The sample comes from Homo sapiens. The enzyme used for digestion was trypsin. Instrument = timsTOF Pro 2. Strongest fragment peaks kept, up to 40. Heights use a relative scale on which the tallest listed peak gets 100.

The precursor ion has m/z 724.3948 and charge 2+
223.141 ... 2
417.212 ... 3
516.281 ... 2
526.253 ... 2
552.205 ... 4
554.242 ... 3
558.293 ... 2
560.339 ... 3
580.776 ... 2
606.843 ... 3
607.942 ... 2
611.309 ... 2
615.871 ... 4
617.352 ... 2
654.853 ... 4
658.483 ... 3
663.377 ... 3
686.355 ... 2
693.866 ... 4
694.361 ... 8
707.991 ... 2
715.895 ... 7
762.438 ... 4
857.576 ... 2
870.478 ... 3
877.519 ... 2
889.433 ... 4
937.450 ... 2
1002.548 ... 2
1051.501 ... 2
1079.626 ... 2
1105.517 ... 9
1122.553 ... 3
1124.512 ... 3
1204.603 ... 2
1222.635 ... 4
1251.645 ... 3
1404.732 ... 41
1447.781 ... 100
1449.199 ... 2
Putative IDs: {"LIVAYVDDLDRR": "very likely, 90%"}
Modifications: none
Theoretical neutral mass: 1446.7831 Da
Mass error: -5.5 ppm
Share of listed intensity explained: 50%
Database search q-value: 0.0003
Observed mass: 1446.775 Da
Interpreted peaks:
| m/z | ion |
|---|---|
| 526.253 | y8++ |
| 560.339 | b5 |
| 611.309 | y10++ |
| 715.895 | parent-NH3++ |
| 1002.548 | b9 |
| 1051.501 | y8 |
| 1105.517 | y9-NH3 |
| 1122.553 | y9 |
| 1204.603 | y10-NH3 |
| 1447.781 | parent |